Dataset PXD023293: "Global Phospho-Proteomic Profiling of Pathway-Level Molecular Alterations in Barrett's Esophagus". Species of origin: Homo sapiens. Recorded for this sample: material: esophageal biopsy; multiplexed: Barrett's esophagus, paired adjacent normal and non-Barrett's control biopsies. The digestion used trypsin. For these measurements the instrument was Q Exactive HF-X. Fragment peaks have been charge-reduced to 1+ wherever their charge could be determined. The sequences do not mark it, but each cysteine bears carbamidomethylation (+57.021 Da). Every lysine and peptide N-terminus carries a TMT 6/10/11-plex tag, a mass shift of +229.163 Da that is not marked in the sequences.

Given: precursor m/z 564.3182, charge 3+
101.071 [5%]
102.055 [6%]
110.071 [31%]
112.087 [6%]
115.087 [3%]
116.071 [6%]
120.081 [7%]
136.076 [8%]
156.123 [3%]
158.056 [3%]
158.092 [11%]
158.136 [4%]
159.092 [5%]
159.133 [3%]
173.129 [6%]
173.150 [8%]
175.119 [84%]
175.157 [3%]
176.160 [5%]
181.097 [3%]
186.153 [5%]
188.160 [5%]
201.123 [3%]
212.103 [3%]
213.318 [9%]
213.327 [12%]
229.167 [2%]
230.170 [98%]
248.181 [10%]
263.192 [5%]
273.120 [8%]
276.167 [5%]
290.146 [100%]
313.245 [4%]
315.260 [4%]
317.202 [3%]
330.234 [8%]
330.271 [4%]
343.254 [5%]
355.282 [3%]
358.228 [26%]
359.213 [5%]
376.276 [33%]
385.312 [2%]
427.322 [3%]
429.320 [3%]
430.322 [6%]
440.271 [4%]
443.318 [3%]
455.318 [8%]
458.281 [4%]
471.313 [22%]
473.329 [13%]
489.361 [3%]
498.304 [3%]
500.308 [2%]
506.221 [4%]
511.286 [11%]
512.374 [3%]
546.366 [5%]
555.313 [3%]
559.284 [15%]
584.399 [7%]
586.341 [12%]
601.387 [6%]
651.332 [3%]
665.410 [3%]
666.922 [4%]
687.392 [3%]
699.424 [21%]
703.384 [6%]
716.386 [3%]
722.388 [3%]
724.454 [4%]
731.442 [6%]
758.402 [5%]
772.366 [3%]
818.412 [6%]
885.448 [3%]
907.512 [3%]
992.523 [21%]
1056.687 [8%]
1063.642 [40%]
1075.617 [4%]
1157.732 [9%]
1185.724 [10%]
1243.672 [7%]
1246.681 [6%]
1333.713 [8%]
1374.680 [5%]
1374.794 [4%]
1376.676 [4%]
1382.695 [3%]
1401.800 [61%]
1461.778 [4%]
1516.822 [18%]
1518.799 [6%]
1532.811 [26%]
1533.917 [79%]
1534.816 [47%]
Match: QLIDKETN[Deamidated]DR
Confidence: 0.99
PTMs: deamidation on N8
Elemental formula: C66[13C]8H125N17[15N]2O25
Error: +1.5 ppm
Matched intensity: 47%
Backbone bonds with an ion: 8 of 9
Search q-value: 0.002
From protein: Desmoplakin (DSP, P15924)
Location: 1488-1497
Organism: Homo sapiens
Precursor neutral mass: 1689.933 Da
Order taken from the database: T7-N8
Fragment ions:
- 175.119: y1
- 290.146: y2
- 506.221: y4
- 992.523: y6
- 1333.713: y9
- 358.228: b1
- 471.313: b2
- 584.399: b3
- 699.424: b4
- 1056.687: b5
- 1185.724: b6
- 1401.800: b8
- 1516.822: b9
- 158.092: y1-NH3
- 273.120: y2-NH3
- 330.234: a1
- 443.318: a2
- 1157.732: a6
- 703.384: int DKET
- 101.071: immonium Q
- 102.055: immonium E
- 112.087: immonium R-NH3
- 230.170: intact tag